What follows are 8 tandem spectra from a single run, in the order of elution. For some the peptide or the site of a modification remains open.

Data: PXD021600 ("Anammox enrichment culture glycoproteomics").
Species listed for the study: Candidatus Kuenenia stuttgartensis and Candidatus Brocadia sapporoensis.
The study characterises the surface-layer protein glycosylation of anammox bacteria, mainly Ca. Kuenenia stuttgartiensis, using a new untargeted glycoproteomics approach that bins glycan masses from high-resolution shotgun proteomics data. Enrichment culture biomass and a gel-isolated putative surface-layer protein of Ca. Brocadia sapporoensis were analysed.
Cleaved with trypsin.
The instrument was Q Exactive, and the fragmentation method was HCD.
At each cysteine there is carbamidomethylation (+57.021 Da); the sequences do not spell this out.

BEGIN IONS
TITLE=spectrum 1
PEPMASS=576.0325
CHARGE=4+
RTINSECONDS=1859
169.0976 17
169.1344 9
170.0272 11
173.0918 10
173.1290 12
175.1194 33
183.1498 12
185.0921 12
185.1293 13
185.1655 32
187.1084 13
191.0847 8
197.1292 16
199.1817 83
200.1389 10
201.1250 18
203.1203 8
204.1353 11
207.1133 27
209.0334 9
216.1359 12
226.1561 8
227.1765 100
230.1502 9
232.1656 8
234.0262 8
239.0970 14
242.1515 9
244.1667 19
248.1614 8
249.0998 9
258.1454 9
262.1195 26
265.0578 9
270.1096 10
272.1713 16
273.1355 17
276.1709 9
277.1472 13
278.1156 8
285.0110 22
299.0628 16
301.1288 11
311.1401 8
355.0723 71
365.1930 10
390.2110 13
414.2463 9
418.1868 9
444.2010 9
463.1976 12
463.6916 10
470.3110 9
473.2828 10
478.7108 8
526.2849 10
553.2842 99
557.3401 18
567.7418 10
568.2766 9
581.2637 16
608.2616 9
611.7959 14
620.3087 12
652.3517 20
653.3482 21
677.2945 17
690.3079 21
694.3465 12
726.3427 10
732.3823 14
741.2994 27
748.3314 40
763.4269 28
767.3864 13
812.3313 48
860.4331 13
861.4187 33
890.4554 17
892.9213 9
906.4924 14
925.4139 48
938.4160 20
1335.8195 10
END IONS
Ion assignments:
553.2842 y5
175.1194 y1
763.4269 y7
690.3079 b14^2
273.1355 a2
277.1472 y5^2
301.1288 b2
567.7418 b12-NH3^2
Likeliest peptide: HYNGSGHGNLGGVEASPLPSHGR picked at isotope +1
Estimated confidence: 40%
Other candidates: nothing close

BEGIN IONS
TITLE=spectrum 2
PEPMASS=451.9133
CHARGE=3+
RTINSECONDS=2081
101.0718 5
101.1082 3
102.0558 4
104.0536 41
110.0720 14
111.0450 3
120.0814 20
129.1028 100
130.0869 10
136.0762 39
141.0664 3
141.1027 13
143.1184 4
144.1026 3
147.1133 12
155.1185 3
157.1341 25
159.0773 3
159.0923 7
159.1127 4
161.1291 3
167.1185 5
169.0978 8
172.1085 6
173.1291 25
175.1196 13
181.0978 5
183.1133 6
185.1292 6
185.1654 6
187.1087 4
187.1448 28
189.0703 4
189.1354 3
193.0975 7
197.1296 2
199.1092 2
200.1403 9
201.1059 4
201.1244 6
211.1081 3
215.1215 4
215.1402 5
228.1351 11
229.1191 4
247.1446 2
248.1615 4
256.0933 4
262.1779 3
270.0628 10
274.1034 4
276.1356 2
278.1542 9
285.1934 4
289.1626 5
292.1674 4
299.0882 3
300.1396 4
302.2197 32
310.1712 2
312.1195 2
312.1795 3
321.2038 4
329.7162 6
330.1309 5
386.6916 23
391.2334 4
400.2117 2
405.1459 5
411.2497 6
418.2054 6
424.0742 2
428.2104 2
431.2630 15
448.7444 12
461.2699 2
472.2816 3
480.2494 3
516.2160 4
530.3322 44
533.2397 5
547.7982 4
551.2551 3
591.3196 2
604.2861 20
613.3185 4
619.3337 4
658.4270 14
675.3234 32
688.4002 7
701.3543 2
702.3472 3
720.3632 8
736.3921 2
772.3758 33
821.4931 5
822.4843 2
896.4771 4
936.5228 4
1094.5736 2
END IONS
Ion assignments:
530.3322 y4
104.0536 imm. M
136.0762 imm. Y
302.2197 y2
431.2630 y3
658.4270 y5
411.2497 y6^2
172.1085 y1-NH3
329.7162 y5^2
405.1459 int. MGTD
821.4931 y6
533.2397 b5
516.2160 b5-NH3
547.7982 y9^2
300.1396 b3-NH3
613.3185 y10^2
285.1934 y2-NH3
102.0558 imm. E
321.2038 y5-NH3^2
256.0933 int. GTD-H2O
391.2334 int. YKV
936.5228 y7
274.1034 int. GTD
101.1082 a1
189.1354 y1
Likeliest peptide: KMGTDYKVEIR(+14.02)
Estimated confidence: 90%
Other candidates: nothing close

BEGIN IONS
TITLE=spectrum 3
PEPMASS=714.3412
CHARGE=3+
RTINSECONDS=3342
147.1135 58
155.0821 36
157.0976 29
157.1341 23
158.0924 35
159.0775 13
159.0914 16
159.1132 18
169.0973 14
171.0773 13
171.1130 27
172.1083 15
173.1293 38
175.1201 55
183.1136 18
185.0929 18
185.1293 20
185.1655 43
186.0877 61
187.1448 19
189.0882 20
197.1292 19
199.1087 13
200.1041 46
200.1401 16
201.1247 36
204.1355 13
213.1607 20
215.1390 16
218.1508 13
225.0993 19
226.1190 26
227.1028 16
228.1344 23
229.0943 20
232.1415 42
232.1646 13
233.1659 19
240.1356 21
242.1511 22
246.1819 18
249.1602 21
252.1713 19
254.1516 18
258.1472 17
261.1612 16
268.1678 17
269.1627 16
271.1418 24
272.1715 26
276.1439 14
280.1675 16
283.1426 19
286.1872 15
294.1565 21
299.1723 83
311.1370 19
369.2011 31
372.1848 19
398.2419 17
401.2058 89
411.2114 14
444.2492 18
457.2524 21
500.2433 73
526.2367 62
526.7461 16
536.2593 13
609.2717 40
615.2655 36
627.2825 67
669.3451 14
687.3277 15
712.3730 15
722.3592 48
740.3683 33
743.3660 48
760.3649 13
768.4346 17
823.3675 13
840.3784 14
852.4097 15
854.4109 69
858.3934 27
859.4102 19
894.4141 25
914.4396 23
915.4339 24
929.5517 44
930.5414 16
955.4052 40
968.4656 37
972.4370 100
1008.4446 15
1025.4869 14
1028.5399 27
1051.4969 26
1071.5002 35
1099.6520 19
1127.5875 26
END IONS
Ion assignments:
175.1201 y1
158.0924 y1-NH3
1071.5002 b10
1051.4969 y8-H2O
859.4102 b8
233.1659 a2
261.1612 b2
526.7461 y8-NH3^2
840.3784 y14^2
760.3649 y6-NH3
Likeliest peptide: IFSLDDAPDPEYVDMTRR picked at isotope +1
Estimated confidence: 25%
Other candidates: nothing close

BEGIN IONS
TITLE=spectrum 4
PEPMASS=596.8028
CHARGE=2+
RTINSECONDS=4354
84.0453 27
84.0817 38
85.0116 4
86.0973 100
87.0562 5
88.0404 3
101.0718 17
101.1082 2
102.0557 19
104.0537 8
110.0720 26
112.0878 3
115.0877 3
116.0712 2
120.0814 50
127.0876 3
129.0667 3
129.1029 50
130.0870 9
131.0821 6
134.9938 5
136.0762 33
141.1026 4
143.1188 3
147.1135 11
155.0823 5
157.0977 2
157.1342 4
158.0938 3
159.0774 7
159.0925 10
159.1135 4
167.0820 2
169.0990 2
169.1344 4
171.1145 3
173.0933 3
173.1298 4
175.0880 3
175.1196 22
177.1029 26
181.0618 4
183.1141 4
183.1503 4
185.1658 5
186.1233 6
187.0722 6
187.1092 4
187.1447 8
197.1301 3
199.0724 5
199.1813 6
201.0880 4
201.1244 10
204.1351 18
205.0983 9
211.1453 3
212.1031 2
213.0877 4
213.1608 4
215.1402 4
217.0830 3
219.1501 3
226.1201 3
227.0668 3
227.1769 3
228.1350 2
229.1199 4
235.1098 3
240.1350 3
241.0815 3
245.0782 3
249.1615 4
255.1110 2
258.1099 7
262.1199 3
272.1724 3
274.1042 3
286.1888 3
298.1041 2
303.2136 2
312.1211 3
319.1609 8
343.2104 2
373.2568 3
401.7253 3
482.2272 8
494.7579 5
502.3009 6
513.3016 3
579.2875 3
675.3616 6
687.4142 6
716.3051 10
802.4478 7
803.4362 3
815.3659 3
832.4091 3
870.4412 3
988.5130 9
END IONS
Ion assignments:
120.0814 imm. F
84.0817 imm. K-NH3
84.0453 imm. E-H2O
177.1029 a2
175.1196 y1
102.0557 imm. E
205.0983 b2
988.5130 y9
802.4478 y7
687.4142 y6
502.3009 y4
494.7579 y9^2
262.1199 b3
401.7253 y7^2
88.0404 imm. D
373.2568 y3
158.0938 y1-NH3
112.0878 imm. R-NH3
101.1082 imm. K
Likeliest peptide: GFGEDGKEVVR
Estimated confidence: 75%
Other candidates: nothing close

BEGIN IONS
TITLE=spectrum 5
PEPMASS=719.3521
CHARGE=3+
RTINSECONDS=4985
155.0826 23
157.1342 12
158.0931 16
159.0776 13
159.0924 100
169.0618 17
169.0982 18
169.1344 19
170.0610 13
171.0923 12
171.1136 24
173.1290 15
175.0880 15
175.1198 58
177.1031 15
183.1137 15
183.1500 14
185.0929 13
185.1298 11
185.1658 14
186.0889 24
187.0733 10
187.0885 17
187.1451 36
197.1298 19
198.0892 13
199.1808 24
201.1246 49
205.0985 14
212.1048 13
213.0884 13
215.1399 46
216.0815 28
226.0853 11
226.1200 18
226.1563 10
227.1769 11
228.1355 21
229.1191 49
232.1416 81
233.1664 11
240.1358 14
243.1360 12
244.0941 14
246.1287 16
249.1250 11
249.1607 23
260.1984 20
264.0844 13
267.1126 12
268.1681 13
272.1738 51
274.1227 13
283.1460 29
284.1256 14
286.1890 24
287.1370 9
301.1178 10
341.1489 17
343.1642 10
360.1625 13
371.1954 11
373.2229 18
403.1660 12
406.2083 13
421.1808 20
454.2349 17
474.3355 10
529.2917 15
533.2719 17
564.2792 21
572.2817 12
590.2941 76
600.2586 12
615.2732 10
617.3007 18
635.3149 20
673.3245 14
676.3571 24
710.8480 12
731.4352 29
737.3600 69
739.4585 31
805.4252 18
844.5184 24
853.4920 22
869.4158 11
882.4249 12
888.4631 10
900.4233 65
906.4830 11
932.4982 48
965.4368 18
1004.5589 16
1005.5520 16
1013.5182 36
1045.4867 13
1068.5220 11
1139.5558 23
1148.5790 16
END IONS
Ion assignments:
159.0924 imm. W
187.1451 y3^2
731.4352 y6
186.0889 b2
844.5184 y7
260.1984 y2
965.4368 b8
169.0618 b2-NH3
158.0931 a2
1004.5589 y8
673.3245 b6
474.3355 y4
287.1370 b3
Likeliest peptide: GQTEKEYEWCIEQTILK picked at isotope +1
Estimated confidence: 85%
Other candidates: nothing close

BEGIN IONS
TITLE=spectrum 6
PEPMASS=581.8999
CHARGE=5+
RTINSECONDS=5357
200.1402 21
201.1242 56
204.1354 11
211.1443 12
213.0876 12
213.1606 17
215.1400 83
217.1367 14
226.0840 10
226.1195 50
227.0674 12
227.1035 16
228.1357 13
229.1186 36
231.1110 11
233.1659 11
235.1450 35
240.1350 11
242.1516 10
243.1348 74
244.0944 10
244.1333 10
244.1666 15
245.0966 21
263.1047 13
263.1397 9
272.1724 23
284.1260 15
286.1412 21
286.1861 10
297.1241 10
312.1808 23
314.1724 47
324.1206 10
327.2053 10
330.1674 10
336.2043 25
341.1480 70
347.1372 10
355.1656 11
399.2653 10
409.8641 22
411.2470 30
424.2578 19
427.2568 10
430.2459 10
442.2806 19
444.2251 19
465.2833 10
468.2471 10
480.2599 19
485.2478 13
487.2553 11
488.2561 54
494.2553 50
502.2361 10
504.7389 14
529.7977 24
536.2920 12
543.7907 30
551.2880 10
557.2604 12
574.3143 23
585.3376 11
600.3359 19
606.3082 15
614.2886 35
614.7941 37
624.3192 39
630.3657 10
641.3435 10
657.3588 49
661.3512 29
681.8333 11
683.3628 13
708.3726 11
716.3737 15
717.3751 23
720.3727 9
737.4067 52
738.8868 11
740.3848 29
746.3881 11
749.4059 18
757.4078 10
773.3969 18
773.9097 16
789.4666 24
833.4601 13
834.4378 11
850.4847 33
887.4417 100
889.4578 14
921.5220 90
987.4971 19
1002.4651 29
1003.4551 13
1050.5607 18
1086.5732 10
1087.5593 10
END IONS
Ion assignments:
887.4417 y7
341.1480 int. PQD
494.2553 b9^2
657.3588 b12^2
614.7941 y10^2 13C
614.2886 y10^2
543.7907 b10^2
411.2470 y3
1002.4651 y8
661.3512 y5
312.1808 y2
574.3143 y4
409.8641 y10^3
286.1412 b3
444.2251 y7^2
600.3359 b11^2
987.4971 b9
773.3969 b14-H2O^2
485.2478 b9-H2O^2
536.2920 b5
557.2604 y9-NH3^2
738.8868 b13^2
746.3881 b7-NH3
1086.5732 b10
327.2053 int. VIN
Likeliest peptide: GLDIHNLSHVINYSLPQDPESYVHR picked at isotope +2
Estimated confidence: 99%
Other candidates: nothing close

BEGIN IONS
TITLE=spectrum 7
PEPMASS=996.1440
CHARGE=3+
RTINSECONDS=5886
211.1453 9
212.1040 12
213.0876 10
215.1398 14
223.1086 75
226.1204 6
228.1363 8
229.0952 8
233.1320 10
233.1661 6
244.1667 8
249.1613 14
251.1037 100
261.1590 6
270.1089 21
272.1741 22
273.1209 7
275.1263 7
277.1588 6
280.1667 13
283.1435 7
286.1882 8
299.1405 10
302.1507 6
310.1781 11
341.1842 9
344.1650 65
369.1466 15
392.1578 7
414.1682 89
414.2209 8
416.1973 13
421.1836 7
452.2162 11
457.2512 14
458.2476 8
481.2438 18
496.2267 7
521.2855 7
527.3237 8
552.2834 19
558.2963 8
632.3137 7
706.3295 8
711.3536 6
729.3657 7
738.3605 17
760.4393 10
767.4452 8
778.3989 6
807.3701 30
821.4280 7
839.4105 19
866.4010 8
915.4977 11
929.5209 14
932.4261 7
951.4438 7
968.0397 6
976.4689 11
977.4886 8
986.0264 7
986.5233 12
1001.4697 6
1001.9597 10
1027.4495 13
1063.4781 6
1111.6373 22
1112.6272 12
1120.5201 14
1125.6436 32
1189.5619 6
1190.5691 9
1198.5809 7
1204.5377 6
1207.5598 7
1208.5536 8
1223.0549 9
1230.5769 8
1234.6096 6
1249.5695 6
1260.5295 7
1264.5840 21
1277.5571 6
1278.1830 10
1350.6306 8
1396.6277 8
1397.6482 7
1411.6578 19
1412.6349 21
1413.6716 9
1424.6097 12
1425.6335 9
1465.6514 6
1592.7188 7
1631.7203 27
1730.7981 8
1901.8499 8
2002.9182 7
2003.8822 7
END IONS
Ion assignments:
251.1037 b2
414.1682 b3
223.1086 a2
344.1650 int. PVM(+15.99)
807.3701 y15-H2O^2
1631.7203 y15
1264.5840 y12
1411.6578 y13
552.2834 y5
839.4105 y7
481.2438 y4
738.3605 y6
457.2512 int. LPVM(+15.99)
249.1613 int. YL-CO
1120.5201 y10
215.1398 int. LT
416.1973 int. TWAG
976.4689 y8
310.1781 y2
1001.9597 y19^2
1190.5691 y11-H2O 13C
211.1453 int. LP
706.3295 y13^2
1730.7981 y16
1208.5536 b22-H2O^2
558.2963 int. PVM(+15.99)LT
1901.8499 y18
273.1209 int. TGN
951.4438 y18^2
2002.9182 y19
1207.5598 y11
277.1588 int. YL
1189.5619 y11-H2O
Likeliest peptide: SYYLPVM(+15.99)LTGNVGYFGSGSHTWAGNYK picked at isotope +1
Estimated confidence: 98%
Other candidates: nothing close

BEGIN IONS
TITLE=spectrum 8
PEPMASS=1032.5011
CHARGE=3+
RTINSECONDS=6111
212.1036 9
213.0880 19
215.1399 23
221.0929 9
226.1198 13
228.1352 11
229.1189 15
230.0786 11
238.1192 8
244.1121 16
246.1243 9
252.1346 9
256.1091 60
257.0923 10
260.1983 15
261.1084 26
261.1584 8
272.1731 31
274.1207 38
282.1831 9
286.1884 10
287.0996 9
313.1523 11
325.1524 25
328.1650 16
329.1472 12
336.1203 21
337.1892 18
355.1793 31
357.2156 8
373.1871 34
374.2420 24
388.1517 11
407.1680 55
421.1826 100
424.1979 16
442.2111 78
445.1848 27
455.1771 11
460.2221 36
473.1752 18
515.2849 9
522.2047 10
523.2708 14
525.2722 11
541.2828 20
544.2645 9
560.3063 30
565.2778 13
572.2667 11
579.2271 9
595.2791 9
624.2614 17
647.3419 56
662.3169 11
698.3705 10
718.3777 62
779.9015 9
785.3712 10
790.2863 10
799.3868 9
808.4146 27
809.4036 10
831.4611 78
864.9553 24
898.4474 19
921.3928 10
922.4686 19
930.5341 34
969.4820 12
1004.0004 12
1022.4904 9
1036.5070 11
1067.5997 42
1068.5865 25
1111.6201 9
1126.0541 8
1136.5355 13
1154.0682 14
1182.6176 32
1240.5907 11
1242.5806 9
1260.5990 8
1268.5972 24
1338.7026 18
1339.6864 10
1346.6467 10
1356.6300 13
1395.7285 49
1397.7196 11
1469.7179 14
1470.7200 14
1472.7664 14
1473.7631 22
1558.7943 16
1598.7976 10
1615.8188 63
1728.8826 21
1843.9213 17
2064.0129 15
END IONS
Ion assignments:
831.4611 y8
442.2111 b4-H2O
1615.8188 y16
718.3777 y7
256.1091 int. WS-H2O
647.3419 y6
1395.7285 y14
1067.5997 y10
274.1207 int. WS
460.2221 b4
930.5341 y9
373.1871 b3
1182.6176 y11
355.1793 b3-H2O
560.3063 y5
808.4146 y16^2
1268.5972 y25^2
374.2420 y3
864.9553 y17^2
336.1203 int. GYD
541.2828 b5-H2O
922.4686 y18^2
1338.7026 y13
1843.9213 y18
1558.7943 y15
2064.0129 y20
229.1189 int. DI
260.1983 y2
1154.0682 y22^2
1004.0004 y19^2
329.1472 int. VGGD
228.1352 int. NI
230.0786 int. GGD
388.1517 int. SGEN
522.2047 int. WGYD
698.3705 y14^2
1598.7976 y16-NH3
779.9015 y15^2
221.0929 int. GY
246.1243 int. WS-CO
287.0996 int. GGDG
357.2156 y3-NH3
Likeliest peptide: SVWSVGGDGWGYDIGYGGVDHVLASGENIK picked at isotope +1
Estimated confidence: 95%
Other candidates: nothing close